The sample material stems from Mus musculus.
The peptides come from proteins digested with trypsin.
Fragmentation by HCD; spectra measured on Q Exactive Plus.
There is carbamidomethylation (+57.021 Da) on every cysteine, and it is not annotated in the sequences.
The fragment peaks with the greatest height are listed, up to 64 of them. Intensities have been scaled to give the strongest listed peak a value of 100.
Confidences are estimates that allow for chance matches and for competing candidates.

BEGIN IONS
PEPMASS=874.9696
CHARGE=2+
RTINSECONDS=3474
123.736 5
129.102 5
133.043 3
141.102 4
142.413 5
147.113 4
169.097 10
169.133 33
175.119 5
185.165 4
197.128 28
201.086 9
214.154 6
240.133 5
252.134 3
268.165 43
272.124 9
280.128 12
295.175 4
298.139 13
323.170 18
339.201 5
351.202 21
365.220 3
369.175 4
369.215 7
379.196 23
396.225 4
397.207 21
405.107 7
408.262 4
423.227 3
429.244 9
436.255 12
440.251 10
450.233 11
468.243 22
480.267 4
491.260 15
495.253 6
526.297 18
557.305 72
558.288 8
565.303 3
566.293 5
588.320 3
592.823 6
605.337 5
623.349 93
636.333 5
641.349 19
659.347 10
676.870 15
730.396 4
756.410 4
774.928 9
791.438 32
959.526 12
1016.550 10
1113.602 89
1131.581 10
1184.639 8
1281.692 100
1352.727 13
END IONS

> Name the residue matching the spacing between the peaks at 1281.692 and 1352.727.
The step is 71.035; alanine (A) has residue mass 71.037 and matches it.

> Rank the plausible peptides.
EAPVAPAPGPAPAPPPGQK - 99%

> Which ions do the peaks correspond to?
129.102 y1-H2O; 141.102 internal AP-CO; 147.113 y1; 169.097 internal AP; 169.133 internal PV-CO; 197.128 internal PV; 201.086 b2; 240.133 internal APA; 252.134 internal PGP; 268.165 internal APV; 280.128 b3-H2O; 298.139 b3; 323.170 internal PAPG; 339.201 internal APVA; 365.220 internal PVAP; 369.215 a4; 379.196 b4-H2O; 397.207 b4; 423.227 y9-NH3++; 429.244 y4; 436.255 internal PVAPA; 440.251 a5; 450.233 b5-H2O; 468.243 b5; 480.267 y10++; 491.260 internal PAPGPA; 526.297 y5; 557.305 y12++; 592.823 y13++; 623.349 y6; 636.333 b7; 641.349 y14++; 676.870 y15++; 774.928 y17++; 791.438 y8; 959.526 y10; 1016.550 y11; 1113.602 y12; 1184.639 y13; 1281.692 y14; 1352.727 y15

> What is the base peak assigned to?
Peak at m/z 1281.692, assigned y14: the last 14 residues (PAPGPAPAPPPGQK), charge 1+.

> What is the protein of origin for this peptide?
Protein bassoon (Bsn, O88737), residues 2325 to 2343.